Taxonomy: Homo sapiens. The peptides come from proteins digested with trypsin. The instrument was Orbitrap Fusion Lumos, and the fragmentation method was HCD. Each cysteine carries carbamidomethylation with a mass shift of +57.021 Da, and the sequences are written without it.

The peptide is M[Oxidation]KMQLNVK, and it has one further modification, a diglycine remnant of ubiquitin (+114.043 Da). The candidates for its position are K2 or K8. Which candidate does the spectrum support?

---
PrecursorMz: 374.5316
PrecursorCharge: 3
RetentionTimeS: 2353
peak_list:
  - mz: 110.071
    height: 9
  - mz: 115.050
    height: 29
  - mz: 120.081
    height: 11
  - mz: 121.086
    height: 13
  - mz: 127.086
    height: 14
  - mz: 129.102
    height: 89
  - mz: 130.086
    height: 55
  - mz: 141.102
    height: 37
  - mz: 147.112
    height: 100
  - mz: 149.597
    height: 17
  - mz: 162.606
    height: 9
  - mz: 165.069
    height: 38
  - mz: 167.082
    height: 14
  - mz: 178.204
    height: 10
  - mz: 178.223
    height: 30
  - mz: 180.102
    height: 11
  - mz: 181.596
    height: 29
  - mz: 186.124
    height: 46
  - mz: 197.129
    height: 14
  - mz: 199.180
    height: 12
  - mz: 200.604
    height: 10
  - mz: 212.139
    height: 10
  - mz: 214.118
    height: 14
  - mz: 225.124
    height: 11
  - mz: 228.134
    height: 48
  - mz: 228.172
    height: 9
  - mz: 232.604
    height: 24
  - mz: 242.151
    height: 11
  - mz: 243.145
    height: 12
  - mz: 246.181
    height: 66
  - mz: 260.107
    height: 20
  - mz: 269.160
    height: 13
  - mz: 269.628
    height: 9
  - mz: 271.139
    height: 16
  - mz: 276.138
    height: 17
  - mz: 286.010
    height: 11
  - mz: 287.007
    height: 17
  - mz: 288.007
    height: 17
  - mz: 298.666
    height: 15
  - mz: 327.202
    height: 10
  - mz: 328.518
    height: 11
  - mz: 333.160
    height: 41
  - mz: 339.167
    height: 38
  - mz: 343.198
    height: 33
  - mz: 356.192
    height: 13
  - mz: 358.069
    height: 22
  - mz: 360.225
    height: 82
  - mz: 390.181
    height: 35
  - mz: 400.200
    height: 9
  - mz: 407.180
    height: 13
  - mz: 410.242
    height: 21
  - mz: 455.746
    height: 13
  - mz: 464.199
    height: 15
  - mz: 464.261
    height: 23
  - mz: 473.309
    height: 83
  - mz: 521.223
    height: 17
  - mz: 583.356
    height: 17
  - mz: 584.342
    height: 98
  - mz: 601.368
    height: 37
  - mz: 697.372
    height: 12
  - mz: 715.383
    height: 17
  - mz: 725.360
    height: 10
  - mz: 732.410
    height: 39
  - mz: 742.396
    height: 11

The modification lies on K2, hence M[Oxidation]K[GG]MQLNVK. Agreement with y1 at 147.112, y2 at 246.181 and y4 at 473.309 is found for K2 but not for K8.

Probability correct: 99%
Fragment assignments:
y1-18: 129.10
y1-17: 130.09
y1: 147.11
y2-18: 228.17
y2: 246.18
int LNV: 327.20
y3-17: 343.20
int QLN: 356.19
y3: 360.23
b2: 390.18
y4: 473.31
b3: 521.22
y5-17: 584.34
y5: 601.37
y6-17: 715.38
y6: 732.41